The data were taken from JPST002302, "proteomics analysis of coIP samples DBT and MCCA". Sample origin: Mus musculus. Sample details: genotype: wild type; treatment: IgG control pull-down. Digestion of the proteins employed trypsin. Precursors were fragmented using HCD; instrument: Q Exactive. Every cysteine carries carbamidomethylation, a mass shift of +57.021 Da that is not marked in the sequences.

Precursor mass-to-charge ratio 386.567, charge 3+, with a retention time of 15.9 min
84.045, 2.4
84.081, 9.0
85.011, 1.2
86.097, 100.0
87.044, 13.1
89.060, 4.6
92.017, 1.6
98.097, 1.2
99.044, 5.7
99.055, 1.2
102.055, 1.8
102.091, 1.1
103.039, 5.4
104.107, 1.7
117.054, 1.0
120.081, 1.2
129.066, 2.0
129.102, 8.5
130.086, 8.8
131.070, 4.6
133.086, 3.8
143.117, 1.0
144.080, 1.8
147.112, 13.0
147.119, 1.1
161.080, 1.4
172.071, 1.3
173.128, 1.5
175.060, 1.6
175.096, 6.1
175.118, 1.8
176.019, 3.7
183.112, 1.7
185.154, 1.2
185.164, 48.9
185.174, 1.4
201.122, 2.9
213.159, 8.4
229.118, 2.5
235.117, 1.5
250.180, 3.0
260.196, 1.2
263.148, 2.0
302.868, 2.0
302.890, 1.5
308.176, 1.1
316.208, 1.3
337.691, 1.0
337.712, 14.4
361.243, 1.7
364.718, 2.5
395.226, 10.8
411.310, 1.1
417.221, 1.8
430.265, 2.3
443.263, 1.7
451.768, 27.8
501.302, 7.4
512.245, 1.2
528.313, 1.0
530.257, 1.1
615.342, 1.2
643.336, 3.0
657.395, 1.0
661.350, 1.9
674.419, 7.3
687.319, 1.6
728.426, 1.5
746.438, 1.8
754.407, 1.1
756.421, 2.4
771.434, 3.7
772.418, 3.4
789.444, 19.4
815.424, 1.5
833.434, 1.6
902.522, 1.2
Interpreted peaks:
147.112 y1 +K
674.419 y6
337.712 y6^2
789.444 y7 +D
395.226 y7^2
902.522 y8 +L
451.768 y8^2
501.302 y9^2 +V
130.086 y1-17
201.122 y2-17
657.395 y6-17
771.434 y7-18
772.418 y7-17
443.263 y8-17^2
120.081 b2-17^2
84.045 E-18 immonium
84.081 K-17 immonium
86.097 L/I immonium
102.055 E immonium
Matches: {"RVLDELTLAK": "80%"}
Observed mass: 1156.679 Da